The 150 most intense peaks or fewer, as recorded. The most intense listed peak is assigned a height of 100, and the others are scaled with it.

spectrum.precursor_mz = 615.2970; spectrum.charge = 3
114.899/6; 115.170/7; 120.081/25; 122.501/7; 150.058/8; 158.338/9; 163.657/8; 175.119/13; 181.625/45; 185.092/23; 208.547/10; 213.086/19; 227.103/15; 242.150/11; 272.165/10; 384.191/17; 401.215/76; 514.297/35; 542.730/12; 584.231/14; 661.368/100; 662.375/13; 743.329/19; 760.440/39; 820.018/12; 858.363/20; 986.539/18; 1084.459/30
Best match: DPDTWKDPEVFLPER [secure]
PTMs: none; Molecular formula: C84H122N20O27; Calculated monoisotopic mass: 1842.8788 Da; Precursor error: -5.2 ppm; Matched intensity: 76%; Cleavages seen: 8 of 14; Order not shown by the fragments: D1-P2, D3-K6, P8-E9, P13-E14
Peak labels:
120.081	F immonium
175.119	y1
185.092	a2
213.086	b2
227.103	int PE
384.191	y3-NH3
401.215	y3
514.297	y4
542.730	b9++
661.368	y5
662.375	y5 isotope
743.329	b6
760.440	y6
858.363	b7
986.539	y8
1084.459	b9

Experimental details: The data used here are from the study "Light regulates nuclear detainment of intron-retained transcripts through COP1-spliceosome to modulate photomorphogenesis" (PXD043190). Source organism: Arabidopsis thaliana. Sample conditions: genotype: DCS2 overexpression (YFP tag); treatment: immunoprecipitation bait DCS2 (YFP tag). Peptides were produced with trypsin as the protease. Instrument = Orbitrap Fusion; fragmentation = HCD.